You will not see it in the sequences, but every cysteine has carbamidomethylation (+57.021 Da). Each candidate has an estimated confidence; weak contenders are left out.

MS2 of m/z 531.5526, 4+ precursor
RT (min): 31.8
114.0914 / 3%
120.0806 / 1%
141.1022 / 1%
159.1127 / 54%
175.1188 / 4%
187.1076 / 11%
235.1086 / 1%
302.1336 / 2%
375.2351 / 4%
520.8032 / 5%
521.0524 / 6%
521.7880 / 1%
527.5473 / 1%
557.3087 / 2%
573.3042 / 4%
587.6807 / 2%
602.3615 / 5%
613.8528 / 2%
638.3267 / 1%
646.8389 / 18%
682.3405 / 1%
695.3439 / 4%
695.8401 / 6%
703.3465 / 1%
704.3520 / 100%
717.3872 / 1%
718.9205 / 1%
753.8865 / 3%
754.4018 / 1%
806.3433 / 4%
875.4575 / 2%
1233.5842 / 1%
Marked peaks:
mz,ion
175.12,y1 +R
521.79,y9^2+
557.31,y10^2+ +A
613.85,y11^2+ +I
718.92,y13^2+ +PI
587.68,y16^3+ +PRA
Plausible peptides: {"[Carbamyl]-YRPRAPIIAVTRNPQTAR": "35%"}
Precursor neutral mass: 2122.181 Da

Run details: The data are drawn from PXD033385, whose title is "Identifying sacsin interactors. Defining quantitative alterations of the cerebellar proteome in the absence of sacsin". The study's record names Homo sapiens and Mus musculus. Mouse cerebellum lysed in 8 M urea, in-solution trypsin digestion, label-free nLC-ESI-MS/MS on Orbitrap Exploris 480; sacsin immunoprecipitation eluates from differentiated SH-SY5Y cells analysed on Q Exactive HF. Conditions of this sample: strain: C57BL/6; material: cerebellum; genotype: Sacs knockout; extract: whole tissue lysate (8 M urea); method: Orbitrap Exploris 480. Digestion was done with trypsin. The data were collected using HCD fragmentation.